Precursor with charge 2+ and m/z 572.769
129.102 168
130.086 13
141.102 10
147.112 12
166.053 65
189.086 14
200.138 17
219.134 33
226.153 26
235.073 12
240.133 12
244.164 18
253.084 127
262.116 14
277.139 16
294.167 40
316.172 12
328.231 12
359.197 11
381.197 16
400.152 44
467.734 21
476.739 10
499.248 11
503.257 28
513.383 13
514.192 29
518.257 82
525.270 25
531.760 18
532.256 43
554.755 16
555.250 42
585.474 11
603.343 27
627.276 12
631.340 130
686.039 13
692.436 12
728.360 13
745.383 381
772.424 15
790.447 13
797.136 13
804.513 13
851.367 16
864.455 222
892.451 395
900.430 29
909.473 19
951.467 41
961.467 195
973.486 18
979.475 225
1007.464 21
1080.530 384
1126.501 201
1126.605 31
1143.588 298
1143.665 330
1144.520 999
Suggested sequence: HRSHLNFSM[Oxidation], confident
PTMs: oxidation on M9; Formula: C48H73N17O14S; Monoisotopic mass: 1143.5244 Da; Intensity explained: 61%; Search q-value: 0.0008; Order not shown by the fragments: none
Fragment matches: 166.053 = y1; 189.086 = y2-CH4SO; 235.073 = y2-H2O; 253.084 = y2; 277.139 = b2-NH3; 294.167 = b2; 316.172 = b5 2+; 381.197 = b3; 400.152 = y3; 514.192 = y4; 518.257 = b4; 603.343 = a5; 627.276 = y5; 631.340 = b5; 728.360 = b6-NH3; 745.383 = b6; 851.367 = y7; 864.455 = a7; 892.451 = b7; 961.467 = b8-H2O; 979.475 = b8; 1007.464 = y8; 1144.520 = precursor

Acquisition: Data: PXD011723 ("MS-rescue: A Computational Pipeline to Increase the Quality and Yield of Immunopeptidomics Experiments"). The sample originates from Homo sapiens. Data were acquired on peptides that had not been treated with a protease. Data acquired on Orbitrap Fusion Lumos.